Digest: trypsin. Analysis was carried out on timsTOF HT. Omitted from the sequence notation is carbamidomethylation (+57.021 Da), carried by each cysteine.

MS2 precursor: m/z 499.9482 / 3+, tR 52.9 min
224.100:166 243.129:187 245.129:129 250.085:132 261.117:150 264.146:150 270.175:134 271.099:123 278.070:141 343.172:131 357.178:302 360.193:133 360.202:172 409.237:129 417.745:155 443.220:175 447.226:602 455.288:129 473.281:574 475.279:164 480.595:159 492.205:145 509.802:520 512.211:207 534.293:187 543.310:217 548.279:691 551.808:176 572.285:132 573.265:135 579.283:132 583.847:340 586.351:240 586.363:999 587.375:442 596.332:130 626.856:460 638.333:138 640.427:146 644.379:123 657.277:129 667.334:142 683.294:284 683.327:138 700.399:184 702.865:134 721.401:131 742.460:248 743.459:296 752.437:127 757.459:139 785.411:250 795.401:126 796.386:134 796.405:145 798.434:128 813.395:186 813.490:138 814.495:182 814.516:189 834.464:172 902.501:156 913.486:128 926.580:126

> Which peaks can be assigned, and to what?
360.202 y3 +NAR, 473.281 y4 +L, 586.363 y5 +I, 742.460 y7 +GV, 813.490 y8 +A, 926.580 y9 +I, 443.220 b4, 813.395 b8, 343.172 y3-NH3, 455.288 y9-NH3^2+, 667.334 b6-H2O, 795.401 b8-H2O, 796.386 b8-NH3, 785.411 a8, 357.178 internal NLE

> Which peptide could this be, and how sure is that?
SQNLEIAGVILNAR
Confidence: 0.99

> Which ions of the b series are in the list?
b4 and b8.

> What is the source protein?
DRTGG domain-containing protein (NEF87_001704, A0ABY6HSH7), residues 165 to 178.

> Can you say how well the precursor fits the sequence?
Using the theoretical m/z of 499.9510, one obtains an error of -5.5 ppm.